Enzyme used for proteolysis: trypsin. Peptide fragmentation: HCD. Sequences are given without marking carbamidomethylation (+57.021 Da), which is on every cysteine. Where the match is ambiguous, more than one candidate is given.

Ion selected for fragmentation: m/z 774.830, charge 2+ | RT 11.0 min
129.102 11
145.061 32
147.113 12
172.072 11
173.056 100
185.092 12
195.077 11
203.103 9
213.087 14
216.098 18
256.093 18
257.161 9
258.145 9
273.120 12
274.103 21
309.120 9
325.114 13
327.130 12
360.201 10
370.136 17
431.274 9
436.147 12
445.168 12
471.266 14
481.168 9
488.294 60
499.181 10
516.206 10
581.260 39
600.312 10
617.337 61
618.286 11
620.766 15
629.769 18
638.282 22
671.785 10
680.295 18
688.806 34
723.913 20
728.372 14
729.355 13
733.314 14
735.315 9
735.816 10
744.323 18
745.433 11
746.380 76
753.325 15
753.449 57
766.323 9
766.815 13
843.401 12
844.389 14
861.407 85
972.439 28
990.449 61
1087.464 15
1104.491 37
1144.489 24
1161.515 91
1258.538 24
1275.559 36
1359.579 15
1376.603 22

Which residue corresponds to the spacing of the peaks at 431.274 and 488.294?
The spacing comes out at 57.020. That corresponds to glycine (G), residue mass 57.021.

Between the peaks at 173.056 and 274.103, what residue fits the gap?
The gap comes to 101.047. The residue that fits is threonine (T), residue mass 101.048.

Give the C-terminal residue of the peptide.
It is lysine (K).

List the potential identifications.
- (carb)-ETNGNEDEEGRQK, probability 99%

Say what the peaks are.
b1	173.06
y10	1161.52
y7	861.41
y6	746.38
y8	990.45
y5	617.34
y4	488.29
y10^2	581.26
y9	1104.49
y11	1275.56
y12^2	688.81
a1	145.06
y8-18	972.44
y10-17	1144.49
y11-17	1258.54
y11^2	638.28
y12	1376.60
b2	274.10
y11-17^2	629.77
b2-18	256.09
y12-17^2	680.30
TN internal	216.10
b3-18	370.14
y12-17	1359.58
y9-17	1087.46
y6-18	728.37
y4-17	471.27
y6-17	729.36
TNG internal	273.12
b4	445.17
y1	147.11
y7-18	843.40
y1-18	129.10
NG internal	172.07
y5-17	600.31
y3	431.27
y2-18	257.16
prec-17^2	766.32
y2-17	258.15

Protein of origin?
Probable ATP-dependent RNA helicase DDX23 (DDX23, Q9BUQ8), residues 224 to 236.

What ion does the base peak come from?
The m/z 173.056 peak is b1, meaning the first residue (E), charge 1+.

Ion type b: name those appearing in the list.
b1, b2 and b4.

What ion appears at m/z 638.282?
m/z 638.282 = y11^2; the last 11 residues (NGNEDEEGRQK), charge 2+.